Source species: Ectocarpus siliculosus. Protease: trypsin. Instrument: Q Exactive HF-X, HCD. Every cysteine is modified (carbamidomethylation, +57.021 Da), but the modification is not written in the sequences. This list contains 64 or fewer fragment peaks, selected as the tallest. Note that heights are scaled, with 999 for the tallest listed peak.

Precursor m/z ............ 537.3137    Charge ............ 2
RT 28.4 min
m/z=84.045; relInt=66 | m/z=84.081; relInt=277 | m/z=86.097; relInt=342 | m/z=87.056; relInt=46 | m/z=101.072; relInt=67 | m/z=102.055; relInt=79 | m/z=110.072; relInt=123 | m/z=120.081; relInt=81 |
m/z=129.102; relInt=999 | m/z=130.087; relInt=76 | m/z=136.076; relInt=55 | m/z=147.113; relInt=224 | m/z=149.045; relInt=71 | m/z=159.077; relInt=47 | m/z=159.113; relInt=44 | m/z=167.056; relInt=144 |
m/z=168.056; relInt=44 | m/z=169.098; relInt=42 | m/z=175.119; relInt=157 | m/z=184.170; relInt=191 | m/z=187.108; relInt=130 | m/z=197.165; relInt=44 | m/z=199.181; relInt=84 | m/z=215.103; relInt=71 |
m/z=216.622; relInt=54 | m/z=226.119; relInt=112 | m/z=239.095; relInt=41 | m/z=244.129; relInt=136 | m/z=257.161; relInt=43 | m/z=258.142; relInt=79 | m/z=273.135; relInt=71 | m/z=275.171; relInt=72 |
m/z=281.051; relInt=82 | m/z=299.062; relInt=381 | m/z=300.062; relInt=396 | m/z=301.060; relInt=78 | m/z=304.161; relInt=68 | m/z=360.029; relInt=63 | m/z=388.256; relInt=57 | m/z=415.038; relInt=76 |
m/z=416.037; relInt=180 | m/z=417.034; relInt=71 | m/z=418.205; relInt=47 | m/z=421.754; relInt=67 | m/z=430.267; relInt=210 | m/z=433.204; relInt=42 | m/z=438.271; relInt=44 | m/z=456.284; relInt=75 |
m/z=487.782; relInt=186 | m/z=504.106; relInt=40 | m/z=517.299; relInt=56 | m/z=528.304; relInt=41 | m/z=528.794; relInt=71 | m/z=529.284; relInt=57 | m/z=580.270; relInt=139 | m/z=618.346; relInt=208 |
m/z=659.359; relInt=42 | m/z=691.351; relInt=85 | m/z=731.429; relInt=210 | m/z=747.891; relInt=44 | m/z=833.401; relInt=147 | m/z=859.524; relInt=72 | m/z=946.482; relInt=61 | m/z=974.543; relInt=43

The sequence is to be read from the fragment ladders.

Neutral mass 1072.613 Da (precursor m/z 537.3137, 2+).

Start at 19.018 (water plus a proton) and follow the y series from the C-terminus:
y1 147.113: +128.095 = K
y2 275.171: +128.058 = Q
y3 388.256: +113.085 = L/I
y4 517.299: +129.043 = E
y5 618.346: +101.047 = T
y6 731.429: +113.083 = L/I
y7 859.524: +128.095 = K
y8 974.543: +115.019 = D
What is left from the last y ion to MH+: 99.08 = V

From the N-terminus, the b series, with one proton (1.007) as its origin:
b2 215.103: +214.096 = a gap that may be D + V (this step gives no order)
b4 456.284: +241.181 = a gap that may be K + L/I (this step gives no order)

Sequence matched: VDKLTELQK (theoretical mass 1072.613 Da). Note that the steps do not separate L from I.

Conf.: near certain, 99%
Labelled peaks: 84.045: Imm-E-H2O | 84.081: Imm-K-NH3 | 86.097: Imm-L/I | 101.072: Imm-Q | 102.055: Imm-E | 129.102: y1-H2O | 130.087: y1-NH3 | 147.113: y1 | 187.108: a2 | 215.103: b2 | 257.161: y2-H2O | 258.142: y2-NH3 | 275.171: y2 | 388.256: y3 | 421.754: y7-NH3 2+ | 430.267: y7 2+ | 438.271: b4-H2O | 456.284: b4 | 487.782: y8 2+ | 517.299: y4 | 528.304: prec-H2O 2+ | 618.346: y5 | 731.429: y6 | 859.524: y7 | 974.543: y8